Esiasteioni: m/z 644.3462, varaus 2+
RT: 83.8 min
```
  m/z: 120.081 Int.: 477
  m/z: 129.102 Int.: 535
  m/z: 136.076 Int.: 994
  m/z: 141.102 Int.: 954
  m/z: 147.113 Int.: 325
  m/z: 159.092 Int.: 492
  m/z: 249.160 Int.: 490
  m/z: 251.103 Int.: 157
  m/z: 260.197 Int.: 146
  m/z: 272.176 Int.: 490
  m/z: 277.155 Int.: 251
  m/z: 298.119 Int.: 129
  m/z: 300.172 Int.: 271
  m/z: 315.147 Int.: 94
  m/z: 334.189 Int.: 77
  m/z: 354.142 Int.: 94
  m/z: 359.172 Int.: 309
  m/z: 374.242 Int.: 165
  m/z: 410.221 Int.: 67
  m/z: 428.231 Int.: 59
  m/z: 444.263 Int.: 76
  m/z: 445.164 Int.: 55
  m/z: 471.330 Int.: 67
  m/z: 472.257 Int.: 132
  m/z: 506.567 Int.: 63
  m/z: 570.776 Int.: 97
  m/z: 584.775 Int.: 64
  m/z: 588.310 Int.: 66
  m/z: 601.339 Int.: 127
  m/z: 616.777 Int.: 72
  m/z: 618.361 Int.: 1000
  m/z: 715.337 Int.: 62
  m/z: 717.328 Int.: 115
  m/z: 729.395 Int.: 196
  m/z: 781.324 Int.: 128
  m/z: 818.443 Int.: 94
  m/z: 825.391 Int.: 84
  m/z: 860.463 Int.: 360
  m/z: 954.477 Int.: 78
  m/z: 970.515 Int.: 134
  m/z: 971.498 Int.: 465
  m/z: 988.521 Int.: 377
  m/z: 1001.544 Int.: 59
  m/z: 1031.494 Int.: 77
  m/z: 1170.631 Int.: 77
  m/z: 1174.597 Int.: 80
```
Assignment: IWQNQPFNLK [secure]
Calculated mass: 1286.6772 Da
Precursor mass error: +0.5 ppm
Bond coverage: 7 of 9
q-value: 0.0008
Protein match: Protein ecdysoneless homolog (ECD, O95905)
Precursor neutral mass: 1286.678 Da
Peptide ends: one end was not made by the enzyme
Order taken from the database: N4-Q5, P6-F7
Annotated peaks:
120.08 → imm(F)
129.10 → y1-H2O
147.11 → y1
159.09 → imm(W)
260.20 → y2
272.18 → a2
300.17 → b2
315.15 → internal-WQ
359.17 → internal-PFN
374.24 → y3
410.22 → b3-H2O
428.23 → b3
472.26 → internal-PFNL
601.34 → y5-NH3
618.36 → y5
729.40 → y6-NH3
860.46 → y7
971.50 → y8-NH3
988.52 → y8
1174.60 → y9

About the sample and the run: Taxonomy: Homo sapiens. The sample: strain: MDA-MB-231; material: cell lysate; extract: RNA pull-down with biotinylated antisense probe, on-bead tryptic digest. The sample was digested using trypsin. How were the spectra acquired? On Orbitrap Exploris 480, using HCD.